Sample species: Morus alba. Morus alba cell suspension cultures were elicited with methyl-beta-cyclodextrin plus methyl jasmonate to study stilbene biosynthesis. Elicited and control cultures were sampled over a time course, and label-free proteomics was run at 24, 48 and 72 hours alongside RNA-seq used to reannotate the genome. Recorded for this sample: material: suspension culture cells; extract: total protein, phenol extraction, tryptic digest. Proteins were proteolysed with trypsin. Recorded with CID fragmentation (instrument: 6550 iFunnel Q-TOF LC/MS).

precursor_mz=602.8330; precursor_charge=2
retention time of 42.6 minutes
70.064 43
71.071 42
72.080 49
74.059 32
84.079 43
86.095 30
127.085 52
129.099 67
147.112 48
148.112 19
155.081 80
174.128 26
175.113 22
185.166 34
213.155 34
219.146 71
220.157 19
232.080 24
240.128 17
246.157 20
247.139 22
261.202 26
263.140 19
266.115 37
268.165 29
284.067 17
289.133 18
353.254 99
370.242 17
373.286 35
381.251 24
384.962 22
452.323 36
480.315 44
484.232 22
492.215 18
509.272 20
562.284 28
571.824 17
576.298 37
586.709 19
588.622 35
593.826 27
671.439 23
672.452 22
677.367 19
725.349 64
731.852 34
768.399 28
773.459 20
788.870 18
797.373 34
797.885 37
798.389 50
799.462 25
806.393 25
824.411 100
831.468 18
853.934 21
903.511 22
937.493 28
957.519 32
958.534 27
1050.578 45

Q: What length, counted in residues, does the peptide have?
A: It has 12 residues.

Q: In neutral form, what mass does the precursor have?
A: Applying (m/z − 1.00728) × 2 yields 1203.651 Da.

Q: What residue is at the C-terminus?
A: Lysine (K).

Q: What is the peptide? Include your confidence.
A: GPLIVYGTEGAK (almost certain)

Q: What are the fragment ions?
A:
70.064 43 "immonium P"
71.071 42 "none"
72.080 49 "immonium V"
74.059 32 "immonium T"
84.079 43 "none"
86.095 30 "immonium L/I"
127.085 52 "a2"
129.099 67 "none"
147.112 48 "y1"
148.112 19 "none"
155.081 80 "b2"
174.128 26 "none"
175.113 22 "none"
185.166 34 "none"
213.155 34 "none"
219.146 71 "none"
220.157 19 "none"
232.080 24 "none"
240.128 17 "none"
246.157 20 "none"
247.139 22 "none"
261.202 26 "none"
263.140 19 "none"
266.115 37 "none"
268.165 29 "b3"
284.067 17 "none"
289.133 18 "none"
353.254 99 "a4"
370.242 17 "none"
373.286 35 "none"
381.251 24 "b4"
384.962 22 "none"
452.323 36 "a5"
480.315 44 "b5"
484.232 22 "none"
492.215 18 "none"
509.272 20 "none"
562.284 28 "y6"
571.824 17 "none"
576.298 37 "none"
586.709 19 "none"
588.622 35 "none"
593.826 27 "prec-H2O 2+"
671.439 23 "none"
672.452 22 "none"
677.367 19 "none"
725.349 64 "y7"
731.852 34 "none"
768.399 28 "none"
773.459 20 "none"
788.870 18 "none"
797.373 34 "none"
797.885 37 "none"
798.389 50 "none"
799.462 25 "none"
806.393 25 "y8-H2O"
824.411 100 "y8"
831.468 18 "none"
853.934 21 "none"
903.511 22 "none"
937.493 28 "y9"
957.519 32 "none"
958.534 27 "none"
1050.578 45 "y10"

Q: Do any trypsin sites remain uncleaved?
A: No missed cleavages.

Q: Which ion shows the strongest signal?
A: At m/z 824.411: y8, corresponding to the last 8 residues (VYGTEGAK), charge 1+.

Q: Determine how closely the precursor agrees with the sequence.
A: The m/z should be 602.8322 in theory, so the error is +1.3 ppm.